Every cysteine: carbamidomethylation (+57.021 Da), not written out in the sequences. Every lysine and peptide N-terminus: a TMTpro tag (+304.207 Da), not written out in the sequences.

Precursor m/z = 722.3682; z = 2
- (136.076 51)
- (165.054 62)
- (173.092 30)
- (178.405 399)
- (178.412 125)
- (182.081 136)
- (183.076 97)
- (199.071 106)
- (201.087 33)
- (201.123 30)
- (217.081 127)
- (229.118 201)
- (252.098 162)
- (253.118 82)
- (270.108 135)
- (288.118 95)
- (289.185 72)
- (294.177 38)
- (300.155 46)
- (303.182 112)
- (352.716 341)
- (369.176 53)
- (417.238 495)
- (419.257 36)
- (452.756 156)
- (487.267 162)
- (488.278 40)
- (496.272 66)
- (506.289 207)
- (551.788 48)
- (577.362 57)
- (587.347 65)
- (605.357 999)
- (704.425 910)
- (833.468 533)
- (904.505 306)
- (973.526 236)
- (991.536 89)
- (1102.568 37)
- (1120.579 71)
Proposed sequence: NSVVEASEAAY, probability 0.99
Modified residues: only the fixed ones
Molecular formula: C56[13C]7H99N13[15N]2O23
Calculated monoisotopic mass: 1442.7214 Da
Mass error: +0.3 ppm
Share of listed intensity explained: 67%
Cleavages seen: 10 of 10
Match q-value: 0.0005
Protein match: 14-3-3 protein eta (YWHAH, Q04917)
Species: Homo sapiens
Observed mass: 1442.722 Da
Order taken from the database: none
Identified fragments:
182.081,y1
253.118,y2
419.257,b1
506.289,b2
605.357,b3
704.425,b4
833.468,b5
904.505,b6
991.536,b7
1120.579,b8
488.278,b2-H2O
587.347,b3-H2O
973.526,b7-H2O
1102.568,b8-H2O
577.362,a3
173.092,int. EA-CO
183.076,int. EA-H2O
199.071,int. SE-H2O
201.087,int. EA
201.123,int. VE-CO
217.081,int. SE
229.118,int. VE
270.108,int. EAS-H2O
288.118,int. EAS
300.155,int. VEA
136.076,imm(Y)

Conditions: This one is from Homo sapiens. For digestion, trypsin was used. Fragment spectra were generated by HCD and measured on Orbitrap Fusion Lumos.